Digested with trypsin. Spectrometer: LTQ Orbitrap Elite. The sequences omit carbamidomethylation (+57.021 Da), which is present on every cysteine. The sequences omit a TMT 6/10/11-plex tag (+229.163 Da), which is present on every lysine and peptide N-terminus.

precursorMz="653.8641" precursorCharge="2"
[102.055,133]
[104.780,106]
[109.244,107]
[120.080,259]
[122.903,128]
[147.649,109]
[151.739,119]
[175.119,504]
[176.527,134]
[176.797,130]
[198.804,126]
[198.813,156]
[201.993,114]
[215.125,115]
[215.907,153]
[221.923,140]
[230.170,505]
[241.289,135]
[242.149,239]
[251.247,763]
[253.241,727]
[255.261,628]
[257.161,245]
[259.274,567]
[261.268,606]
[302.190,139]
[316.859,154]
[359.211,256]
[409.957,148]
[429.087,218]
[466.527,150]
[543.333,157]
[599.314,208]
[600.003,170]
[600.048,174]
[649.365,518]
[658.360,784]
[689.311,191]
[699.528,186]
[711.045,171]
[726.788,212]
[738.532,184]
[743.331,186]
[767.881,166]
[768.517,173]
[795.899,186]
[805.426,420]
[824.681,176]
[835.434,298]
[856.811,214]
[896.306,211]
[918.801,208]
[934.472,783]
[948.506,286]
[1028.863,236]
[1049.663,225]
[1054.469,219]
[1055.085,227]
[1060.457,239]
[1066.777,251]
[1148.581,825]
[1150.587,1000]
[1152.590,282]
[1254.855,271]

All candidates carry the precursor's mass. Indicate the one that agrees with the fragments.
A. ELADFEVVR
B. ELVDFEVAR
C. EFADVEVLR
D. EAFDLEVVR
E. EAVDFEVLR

(A)

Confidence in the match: very high, 99%
Annotation: 102.055 is E immonium, 120.080 is F immonium, 175.119 is y1, 230.170 is tag ion, 257.161 is y2-NH3, 359.211 is b1, 543.333 is b3, 649.365 is y5, 658.360 is b4, 805.426 is b5, 835.434 is y7, 934.472 is b6, 948.506 is y8